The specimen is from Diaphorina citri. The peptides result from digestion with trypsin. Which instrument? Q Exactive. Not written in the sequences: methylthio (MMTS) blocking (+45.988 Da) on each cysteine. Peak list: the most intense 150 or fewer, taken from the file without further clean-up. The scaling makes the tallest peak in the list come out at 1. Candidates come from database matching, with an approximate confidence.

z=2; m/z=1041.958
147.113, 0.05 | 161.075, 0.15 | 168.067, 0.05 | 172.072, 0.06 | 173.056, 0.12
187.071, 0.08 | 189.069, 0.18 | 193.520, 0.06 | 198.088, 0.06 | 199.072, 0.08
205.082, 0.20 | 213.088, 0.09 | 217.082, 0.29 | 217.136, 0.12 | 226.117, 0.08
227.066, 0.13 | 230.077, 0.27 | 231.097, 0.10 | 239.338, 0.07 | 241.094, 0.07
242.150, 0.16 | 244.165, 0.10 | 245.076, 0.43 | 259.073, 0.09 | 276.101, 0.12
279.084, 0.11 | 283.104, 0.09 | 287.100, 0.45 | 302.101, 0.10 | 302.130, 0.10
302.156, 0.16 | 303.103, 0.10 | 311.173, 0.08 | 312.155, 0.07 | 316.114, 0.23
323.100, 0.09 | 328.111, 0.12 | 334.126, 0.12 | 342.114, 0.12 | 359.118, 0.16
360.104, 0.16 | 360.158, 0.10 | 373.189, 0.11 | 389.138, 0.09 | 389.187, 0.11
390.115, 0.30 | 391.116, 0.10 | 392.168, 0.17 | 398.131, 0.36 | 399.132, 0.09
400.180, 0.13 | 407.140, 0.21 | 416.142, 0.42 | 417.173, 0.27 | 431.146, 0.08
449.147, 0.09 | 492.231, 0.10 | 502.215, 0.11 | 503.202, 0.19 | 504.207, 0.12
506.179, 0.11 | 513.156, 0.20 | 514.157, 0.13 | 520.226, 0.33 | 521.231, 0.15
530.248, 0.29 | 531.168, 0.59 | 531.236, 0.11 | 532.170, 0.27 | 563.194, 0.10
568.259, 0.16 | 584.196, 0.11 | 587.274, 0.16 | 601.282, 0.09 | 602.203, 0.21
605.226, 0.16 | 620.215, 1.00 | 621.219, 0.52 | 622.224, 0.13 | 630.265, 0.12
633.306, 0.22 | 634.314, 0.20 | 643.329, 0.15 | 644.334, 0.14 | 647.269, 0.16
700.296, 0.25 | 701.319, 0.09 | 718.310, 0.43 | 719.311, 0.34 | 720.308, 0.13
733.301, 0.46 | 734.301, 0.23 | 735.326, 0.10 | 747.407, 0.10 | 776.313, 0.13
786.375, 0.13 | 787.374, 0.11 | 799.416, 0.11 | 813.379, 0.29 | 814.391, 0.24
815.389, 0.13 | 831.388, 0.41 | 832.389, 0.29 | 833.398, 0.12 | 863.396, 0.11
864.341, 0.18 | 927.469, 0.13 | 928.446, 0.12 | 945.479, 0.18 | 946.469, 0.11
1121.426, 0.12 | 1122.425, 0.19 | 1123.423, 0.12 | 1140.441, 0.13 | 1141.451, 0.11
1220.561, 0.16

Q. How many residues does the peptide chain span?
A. A total of 20 residues.

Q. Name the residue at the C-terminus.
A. Alanine, A.

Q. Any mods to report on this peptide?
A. Yes. To be listed: oxidation on M11.

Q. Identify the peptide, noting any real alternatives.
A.
#1 GMIDTEALIQM[Oxidation]MIGGGDEDA	0.90
#2 GMIDTEALIQMM[Oxidation]IGGGDEDA	0.10

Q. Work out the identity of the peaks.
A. y2 at 205.08, y3 at 334.13, y4 at 449.15, y5 at 506.18, y6 at 563.19, y7 at 620.22, y8 at 733.30, y9 at 864.34, b2 at 189.07, b3 at 302.16, b4 at 417.17, b6 at 647.27, b7 at 718.31, b8 at 831.39, y2-H2O at 187.07, y3-H2O at 316.11, y4-H2O at 431.15, y7-H2O at 602.20, y11-H2O at 1121.43, y11-NH3 at 1122.43, b7-H2O at 700.30, b8-H2O at 813.38, a2 at 161.08, a4 at 389.19, internal-GGG at 172.07, internal-GGD at 230.08, internal-GGGD at 287.10, internal-GDE at 302.10, internal-GGDE at 359.12, internal-DED at 360.10, internal-MID at 360.16, internal-M[Oxidation]MI at 392.17, internal-QM[Oxidation]M at 407.14, internal-IQM[Oxidation]M at 520.23, internal-IQM[Oxidation]M isotope at 521.23, y7 isotope at 621.22, y7 2nd isotope at 622.22, b7 isotope at 719.31, y8 isotope at 734.30, b8 isotope at 832.39, b8 2nd isotope at 833.40, y11-NH3 isotope at 1123.42

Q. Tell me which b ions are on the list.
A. b2, b3, b4, b6, b7 and b8.

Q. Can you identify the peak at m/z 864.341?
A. m/z 864.341 is labelled y9, which refers to the last 9 residues (MIGGGDEDA), charge 1+.